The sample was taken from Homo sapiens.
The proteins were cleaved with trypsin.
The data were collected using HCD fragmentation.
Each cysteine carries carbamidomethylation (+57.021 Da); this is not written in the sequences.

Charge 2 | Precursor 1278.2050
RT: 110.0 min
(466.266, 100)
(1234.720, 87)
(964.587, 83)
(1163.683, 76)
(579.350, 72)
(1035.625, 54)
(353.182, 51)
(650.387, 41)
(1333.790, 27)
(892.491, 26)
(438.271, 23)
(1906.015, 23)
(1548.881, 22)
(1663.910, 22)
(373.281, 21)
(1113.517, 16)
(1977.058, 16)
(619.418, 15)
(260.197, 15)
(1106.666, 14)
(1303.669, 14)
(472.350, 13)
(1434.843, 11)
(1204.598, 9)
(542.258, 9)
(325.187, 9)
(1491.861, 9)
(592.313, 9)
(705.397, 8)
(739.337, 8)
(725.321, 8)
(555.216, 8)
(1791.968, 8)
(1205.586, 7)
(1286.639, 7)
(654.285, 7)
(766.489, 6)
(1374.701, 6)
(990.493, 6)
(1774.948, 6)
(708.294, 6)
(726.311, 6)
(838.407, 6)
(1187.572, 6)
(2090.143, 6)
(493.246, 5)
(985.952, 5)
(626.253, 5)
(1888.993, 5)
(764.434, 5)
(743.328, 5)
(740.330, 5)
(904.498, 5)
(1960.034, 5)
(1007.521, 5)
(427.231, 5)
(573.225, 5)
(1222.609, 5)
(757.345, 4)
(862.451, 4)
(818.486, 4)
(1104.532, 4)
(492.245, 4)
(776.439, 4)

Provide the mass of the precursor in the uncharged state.
By the relation M = (m/z − 1.00728) × 2, M is 2554.395 Da.

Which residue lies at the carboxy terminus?
Lysine, written K.

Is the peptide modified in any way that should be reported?
Yes. To report: cyclisation to pyroglutamate on the N-terminus.

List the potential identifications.
[Gln->pyro-Glu]-QQIILANQDGGTVAGAAPTFFVILK
Estimated confidence: 90%
Runners-up: nothing close

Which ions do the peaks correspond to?
b4 = 466.266; y12 = 1234.720; y8 = 964.587; y11 = 1163.683; b5 = 579.350; y9 = 1035.625; b3 = 353.182; b6 = 650.387; y13 = 1333.790; b8 = 892.491; a4 = 438.271; y19 = 1906.015; y16 = 1548.881; y17 = 1663.910; y3 = 373.281; y20 = 1977.058; y5 = 619.418; y2 = 260.197; y10 = 1106.666; b13-H2O = 1303.669; y4 = 472.350; y14 = 1434.843; b12-H2O = 1204.598; a3 = 325.187; y15 = 1491.861; int. PTFFV = 592.313; int. PTFFVI = 705.397; y18 = 1791.968; b12-NH3 = 1205.586; y6 = 766.489; b14-H2O = 1374.701; b9-NH3 = 990.493; y18-NH3 = 1774.948; y21 = 2090.143; int. PTFF = 493.246; y19-NH3 = 1888.993; b7 = 764.434; y20-NH3 = 1960.034; b9 = 1007.521; int. LANQ = 427.231; b12 = 1222.609; b11-NH3 = 1104.532

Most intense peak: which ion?
m/z: 466.266 | Ion: b4 | Description: the first 4 residues (QQII), charge 1+

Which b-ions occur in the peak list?
b3, b4, b5, b6, b7, b8, b9 and b12.

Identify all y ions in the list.
y2, y3, y4, y5, y6, y8, y9, y10, y11, y12, y13, y14, y15, y16, y17, y18, y19, y20 and y21.

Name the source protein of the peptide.
MAX gene-associated protein (MGA, Q8IWI9), residues 5 to 29.